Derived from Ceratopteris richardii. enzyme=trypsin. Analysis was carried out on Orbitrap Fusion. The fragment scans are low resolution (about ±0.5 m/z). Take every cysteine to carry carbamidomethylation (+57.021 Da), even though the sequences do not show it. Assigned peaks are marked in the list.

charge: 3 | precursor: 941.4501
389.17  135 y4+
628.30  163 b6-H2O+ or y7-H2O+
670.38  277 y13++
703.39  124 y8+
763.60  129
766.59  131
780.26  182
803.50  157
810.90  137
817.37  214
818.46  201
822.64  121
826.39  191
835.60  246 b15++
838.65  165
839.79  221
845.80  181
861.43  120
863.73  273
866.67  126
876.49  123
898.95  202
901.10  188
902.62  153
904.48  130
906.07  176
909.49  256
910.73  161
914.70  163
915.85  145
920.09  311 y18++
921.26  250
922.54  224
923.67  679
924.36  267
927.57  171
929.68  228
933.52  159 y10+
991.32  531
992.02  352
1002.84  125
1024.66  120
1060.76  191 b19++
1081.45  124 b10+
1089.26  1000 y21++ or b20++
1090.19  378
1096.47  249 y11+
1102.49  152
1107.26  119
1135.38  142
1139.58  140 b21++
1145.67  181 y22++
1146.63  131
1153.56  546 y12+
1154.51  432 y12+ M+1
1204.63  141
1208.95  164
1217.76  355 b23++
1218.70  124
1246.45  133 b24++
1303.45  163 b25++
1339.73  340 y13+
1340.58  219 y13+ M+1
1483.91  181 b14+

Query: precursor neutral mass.
The m/z less the proton mass (1.00728), all multiplied by 3, is 2821.328 Da.

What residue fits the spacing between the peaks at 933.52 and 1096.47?
Gap of 162.95 observed, consistent with residue mass 163.06 for tyrosine (Y).

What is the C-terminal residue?
Lysine (K).

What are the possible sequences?
DGSWSLPLKPETTAWGYDDGTGVGNAK, 99%

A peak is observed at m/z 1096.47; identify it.
The signal at m/z 1096.47 is annotated y11+: the last 11 residues (YDDGTGVGNAK), charge 1+.

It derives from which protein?
GST N-terminal domain-containing protein (KP509_26G044400, A0A8T2RMT4), residues 344 to 370.

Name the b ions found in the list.
b10, b14, b15, b19, b21, b23, b24 and b25.